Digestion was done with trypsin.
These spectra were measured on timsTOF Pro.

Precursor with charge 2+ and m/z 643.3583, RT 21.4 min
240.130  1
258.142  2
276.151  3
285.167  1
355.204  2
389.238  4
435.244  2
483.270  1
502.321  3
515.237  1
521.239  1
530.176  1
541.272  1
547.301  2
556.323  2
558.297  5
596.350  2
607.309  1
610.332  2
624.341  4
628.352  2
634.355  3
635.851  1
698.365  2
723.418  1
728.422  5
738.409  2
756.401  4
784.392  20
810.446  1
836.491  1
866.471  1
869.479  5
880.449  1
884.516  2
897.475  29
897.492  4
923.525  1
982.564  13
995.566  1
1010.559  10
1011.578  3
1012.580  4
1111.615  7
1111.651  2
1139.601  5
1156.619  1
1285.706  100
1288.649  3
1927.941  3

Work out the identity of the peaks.
1285.706 (precursor), 897.475 (b8), 784.392 (b7), 982.564 (a9), 1010.559 (b9), 1139.601 (b10), 869.479 (a8), 728.422 (y6), 558.297 (b5), 1012.580 (y8), 756.401 (a7), 389.238 (y3), 502.321 (y4), 634.355 (precursor-18^2+), 276.151 (y2), 258.142 (y2-18), 556.323 (y9^2+), 884.516 (y7), 1111.651 (y9), 880.449 (b8-17), 541.272 (b5-17)

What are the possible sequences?
SSVQRPELIEK
Confidence: very high